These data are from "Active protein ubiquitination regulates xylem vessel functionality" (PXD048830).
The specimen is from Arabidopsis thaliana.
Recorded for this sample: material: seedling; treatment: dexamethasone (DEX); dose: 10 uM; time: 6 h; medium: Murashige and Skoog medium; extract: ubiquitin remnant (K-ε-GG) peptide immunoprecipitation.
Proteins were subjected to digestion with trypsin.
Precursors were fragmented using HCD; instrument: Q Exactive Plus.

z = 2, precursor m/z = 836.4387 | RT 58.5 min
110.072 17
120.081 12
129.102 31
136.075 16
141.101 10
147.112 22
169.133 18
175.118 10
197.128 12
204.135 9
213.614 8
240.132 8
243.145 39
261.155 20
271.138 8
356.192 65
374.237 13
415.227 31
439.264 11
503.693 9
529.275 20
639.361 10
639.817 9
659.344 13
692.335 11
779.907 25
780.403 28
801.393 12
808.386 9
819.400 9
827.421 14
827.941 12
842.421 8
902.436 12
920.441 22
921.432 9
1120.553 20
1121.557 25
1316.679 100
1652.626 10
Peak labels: 147.11 (y1 +K); 204.14 (y2 +G); 415.23 (y4 +PN); 529.28 (y5 +N); 692.34 (y6 +Y); 920.44 (y8 +EV); 1120.55 (y10 +SI); 1316.68 (y12 +PV); 779.91 (y13++ +K(gg)); 356.19 (b2 +(ac)-AK(gg)); 129.10 (y1-H2O); 902.44 (y8-H2O); 827.42 (precursor-H2O++); 169.13 (int. PV-CO); 197.13 (int. PV); 439.26 (int. K(gg)PV); 136.08 (immonium Y); 780.40 (y13++ isotope); 1121.56 (y10 isotope)
Sequence: (ac)-AK(gg)PVSIEVYNPNGK (99%)
Monoisotopic mass: 1670.8628 Da | Error: +0.0 ppm | Backbone bonds with an ion: 9 of 13 | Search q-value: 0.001 | Neutral mass: 1670.863 Da | Residues the ladder does not order: P3-V4, S5-I6, E7-V8, P11-N12